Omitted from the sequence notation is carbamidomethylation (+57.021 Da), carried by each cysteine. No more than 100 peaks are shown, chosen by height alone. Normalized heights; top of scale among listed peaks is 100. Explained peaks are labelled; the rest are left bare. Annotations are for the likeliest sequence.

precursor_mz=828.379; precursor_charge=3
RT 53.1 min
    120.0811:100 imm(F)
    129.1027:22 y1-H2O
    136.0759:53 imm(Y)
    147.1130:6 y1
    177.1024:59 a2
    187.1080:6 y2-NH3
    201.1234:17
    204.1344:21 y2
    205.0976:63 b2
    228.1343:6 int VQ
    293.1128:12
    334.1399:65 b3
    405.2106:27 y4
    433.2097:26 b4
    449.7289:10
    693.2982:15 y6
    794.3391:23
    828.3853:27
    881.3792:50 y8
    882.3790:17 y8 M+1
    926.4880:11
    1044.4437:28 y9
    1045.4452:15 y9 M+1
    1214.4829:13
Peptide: GFEVVQGSVSSTNFYSTCQSNGK
Confidence: 90%
Formula: C105H159N29O39S; Calculated mass: 2482.1071 Da; Share of listed intensity explained: 84%; Cleavages seen: 9 of 22; Species: Equus caballus; Stretches of unproven order: G1-F2, V5-F14, S16-T17, C18-Q19, S20-N21

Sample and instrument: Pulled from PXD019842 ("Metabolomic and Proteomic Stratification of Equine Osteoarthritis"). Species: Equus caballus. Recorded for this sample: material: synovial fluid; extract: ProteoMiner depleted. The proteins were cleaved with trypsin. The data come from Q Exactive.